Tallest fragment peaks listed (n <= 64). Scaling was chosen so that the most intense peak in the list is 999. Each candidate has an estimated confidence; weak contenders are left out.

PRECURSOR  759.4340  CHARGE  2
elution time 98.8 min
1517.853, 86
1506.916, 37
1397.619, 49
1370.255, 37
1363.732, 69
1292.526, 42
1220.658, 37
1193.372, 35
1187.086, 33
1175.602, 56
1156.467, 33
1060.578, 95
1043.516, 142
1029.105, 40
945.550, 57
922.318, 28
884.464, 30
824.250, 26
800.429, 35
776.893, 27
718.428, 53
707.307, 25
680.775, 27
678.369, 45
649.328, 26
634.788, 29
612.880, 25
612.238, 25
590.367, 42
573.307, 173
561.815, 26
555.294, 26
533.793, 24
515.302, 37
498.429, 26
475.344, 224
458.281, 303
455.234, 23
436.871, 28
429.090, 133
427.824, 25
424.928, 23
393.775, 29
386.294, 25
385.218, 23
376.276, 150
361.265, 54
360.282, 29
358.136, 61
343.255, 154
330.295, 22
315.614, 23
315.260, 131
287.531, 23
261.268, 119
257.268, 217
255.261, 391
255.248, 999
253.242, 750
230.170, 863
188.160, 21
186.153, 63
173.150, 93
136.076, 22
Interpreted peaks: 230.17 (cleaved tag), 315.26 (a1+), 343.26 (b1+), 358.14 (internal NQD), 376.28 (y1+), 458.28 (b2+), 475.34 (y2+), 555.29 (b3-H2O+), 573.31 (b3+), 590.37 (y3+), 718.43 (y4+), 800.43 (b5+), 945.55 (y6+), 1043.52 (b7+), 1060.58 (y7+), 1175.60 (y8+), 1517.85 (prec+)
Sequence: [+229.1629]-IN[+0.9840]DINQDVK[+229.1629], probability 0.99
PTMs: a TMT 6/10/11-plex tag on the N-terminus, deamidation on N2 and a TMT 6/10/11-plex tag on K9
Elemental formula: C60[13C]8H114N14[15N]2O22
Bond coverage: 7 of 8
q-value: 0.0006

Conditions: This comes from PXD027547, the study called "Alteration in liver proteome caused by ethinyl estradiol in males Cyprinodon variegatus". Biological source: Cyprinodon variegatus. Recorded for this sample: run type: fraction series; material: liver; sex: male; TMT mix: 5 ethinyl estradiol 100 ng/L pools and 5 solvent control (DMSO) pools; time: 7 days exposure. Proteins were subjected to digestion with trypsin. Run on LTQ Orbitrap Elite.